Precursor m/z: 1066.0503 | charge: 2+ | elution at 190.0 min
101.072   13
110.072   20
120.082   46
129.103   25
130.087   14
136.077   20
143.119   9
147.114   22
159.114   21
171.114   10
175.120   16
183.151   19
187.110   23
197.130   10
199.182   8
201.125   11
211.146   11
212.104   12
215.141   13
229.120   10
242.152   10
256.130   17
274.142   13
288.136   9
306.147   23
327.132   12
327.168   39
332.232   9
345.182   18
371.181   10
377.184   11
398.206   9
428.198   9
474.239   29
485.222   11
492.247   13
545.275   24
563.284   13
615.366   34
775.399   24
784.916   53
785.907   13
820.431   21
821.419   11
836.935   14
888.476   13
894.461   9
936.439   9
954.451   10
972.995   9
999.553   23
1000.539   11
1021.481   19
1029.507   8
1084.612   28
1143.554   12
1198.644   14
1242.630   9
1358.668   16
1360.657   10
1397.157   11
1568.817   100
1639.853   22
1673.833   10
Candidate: SVSAFAPIC(+57.02)NPVLC(+57.02)PWGKK (prob. 0.99)
Modified residues: carbamidomethylation on C9 and carbamidomethylation on C14
Elemental formula: C97H151N25O25S2
Bond coverage: 13 of 18
Protein: S-formylglutathione hydrolase (ESD, P10768)
Neutral mass: 2130.086 Da
Order not shown by the fragments: S1-V2, P7-I8, P11-V12, P15-W16, G17-K18
Labelled peaks: 147.11 is y1 +K; 332.23 is y3 +GK; 615.37 is y5 +PW; 775.40 is y6 +C(+57.02); 888.48 is y7 +L; 1084.61 is y9 +PV; 1198.64 is y10 +N; 1358.67 is y11 +C(+57.02); 1568.82 is y13 +PI; 784.92 is y13 2+; 1639.85 is y14 +A; 820.43 is y14 2+; 973.00 is y17 2+ +SAF; 187.11 is b2 +SV; 274.14 is b3 +S; 345.18 is b4 +A; 492.25 is b5 +F; 563.28 is b6 +A; 129.10 is y1-H2O; 130.09 is y1-NH3; 256.13 is b3-H2O; 327.17 is b4-H2O; 474.24 is b5-H2O; 545.28 is b6-H2O; 1029.51 is b10-H2O; 159.11 is a2; 183.15 is PI-CO internal; 197.13 is PV internal; 211.15 is PI internal; 212.10 is NP internal; 288.14 is SAF-H2O internal; 306.15 is SAF internal; 377.18 is SAFA internal; 485.22 is PIC(+57.02)N internal; 120.08 is F immonium

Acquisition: Sampled organism(s): Homo sapiens. Experimental condition: material: cell line; strain: IOSE397. The enzyme used for digestion was trypsin. These are HCD spectra.